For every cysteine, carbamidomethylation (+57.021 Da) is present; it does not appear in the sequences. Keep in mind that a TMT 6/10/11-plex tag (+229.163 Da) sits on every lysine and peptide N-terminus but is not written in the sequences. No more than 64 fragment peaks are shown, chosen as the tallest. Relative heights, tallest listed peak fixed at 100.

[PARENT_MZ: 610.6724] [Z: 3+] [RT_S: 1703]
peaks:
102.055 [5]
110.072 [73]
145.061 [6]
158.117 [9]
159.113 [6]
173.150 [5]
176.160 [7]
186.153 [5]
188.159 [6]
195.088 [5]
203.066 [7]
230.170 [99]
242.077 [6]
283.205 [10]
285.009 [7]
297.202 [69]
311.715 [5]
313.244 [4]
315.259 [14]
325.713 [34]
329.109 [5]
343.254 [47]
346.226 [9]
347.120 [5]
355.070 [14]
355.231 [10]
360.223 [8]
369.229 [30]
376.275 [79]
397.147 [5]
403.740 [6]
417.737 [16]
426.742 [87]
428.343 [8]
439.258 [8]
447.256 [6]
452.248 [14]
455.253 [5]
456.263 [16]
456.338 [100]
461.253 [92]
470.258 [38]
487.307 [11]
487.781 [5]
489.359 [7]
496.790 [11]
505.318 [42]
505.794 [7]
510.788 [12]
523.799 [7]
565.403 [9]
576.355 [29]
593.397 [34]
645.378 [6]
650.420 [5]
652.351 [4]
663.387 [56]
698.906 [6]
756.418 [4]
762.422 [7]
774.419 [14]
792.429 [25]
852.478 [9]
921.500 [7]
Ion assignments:
376.28 y(1) +K
505.32 y(2) +E
576.36 y(3) +A
663.39 y(4) +S
792.43 y(5) +E
343.25 b(1) +I
456.34 b(2) +I
593.40 b(3) +H
297.20 b(3)++
650.42 b(4) +G
325.71 b(4)++
369.23 b(5)++ +S
852.48 b(6) +D
426.74 b(6)++
470.26 b(7)++ +S
487.31 y(2)-H2O
645.38 y(4)-H2O
774.42 y(5)-H2O
360.22 b(5)-H2O++
417.74 b(6)-H2O++
921.50 b(7)-H2O
461.25 b(7)-H2O++
510.79 b(8)-H2O++
315.26 a(1)
428.34 a(2)
565.40 a(3)
145.06 GS internal
195.09 HG internal
203.07 SD internal
347.12 GSDS internal
397.15 HGSD internal
102.06 E immonium
110.07 H immonium
230.17 intact tag
Candidate sequences:
1. IIHGSDSVESAEK | 0.99
Modified residues: only the fixed ones | Chemical formula: C73[13C]8H134N18[15N]2O27 | Monoisotopic mass: 1828.9936 Da | Cleavages seen: 12 of 12 | Precursor neutral mass: 1828.995 Da | Termini: one end was not made by the enzyme | Residues the ladder does not order: none

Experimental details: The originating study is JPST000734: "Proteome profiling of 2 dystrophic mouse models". The sample analysed here came from Mus musculus. Protein cleavage by trypsin. Instrument = Q Exactive; fragmentation = HCD.